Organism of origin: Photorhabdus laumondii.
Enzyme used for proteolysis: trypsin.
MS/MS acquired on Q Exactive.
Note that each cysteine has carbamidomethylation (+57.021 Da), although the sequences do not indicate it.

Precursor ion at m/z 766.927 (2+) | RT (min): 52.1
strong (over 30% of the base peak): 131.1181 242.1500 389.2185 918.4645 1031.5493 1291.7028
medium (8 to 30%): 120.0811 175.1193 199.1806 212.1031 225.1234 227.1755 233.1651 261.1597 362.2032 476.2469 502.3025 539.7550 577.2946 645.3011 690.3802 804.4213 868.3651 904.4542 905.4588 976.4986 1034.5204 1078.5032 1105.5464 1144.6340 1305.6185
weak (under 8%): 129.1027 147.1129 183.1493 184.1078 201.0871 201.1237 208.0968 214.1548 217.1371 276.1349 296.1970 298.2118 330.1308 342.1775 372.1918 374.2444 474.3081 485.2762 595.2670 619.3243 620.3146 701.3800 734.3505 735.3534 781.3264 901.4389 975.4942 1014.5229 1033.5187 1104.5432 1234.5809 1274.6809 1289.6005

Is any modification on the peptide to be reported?
No, none.

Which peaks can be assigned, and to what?
imm. F (120.0811); y1-H2O (129.1027); y1 (147.1129); a2 (214.1548); b2-NH3 (225.1234); internal FL-CO (233.1651); b2 (242.1500); internal FL (261.1597); internal QF (276.1349); internal INN (342.1775); y3 (362.2032); b3-NH3 (372.1918); internal FLI (374.2444); b3 (389.2185); a4 (474.3081); y4 (476.2469); b4-NH3 (485.2762); b4 (502.3025); y5 (577.2946); y6 (690.3802); y12-H2O^2 (701.3800); y7 (804.4213); y8-NH3 (901.4389); y8 (918.4645); y9-NH3 (1014.5229); y9 (1031.5493); y10 (1144.6340); y11-NH3 (1274.6809); y11 (1291.7028)

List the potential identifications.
{"LQFLINNLTNSQK": "secure, 99%"}
Probable second peptide in the scan: ILAEEAGLDVVMDR, charge 2, m/z 765.90; its peaks: y1 (175.1193); b2 (227.1755); b3 (298.2118); y5 (619.3243); y6 (734.3505); y8 (904.4542); y9 (975.4942); y10 (1104.5432)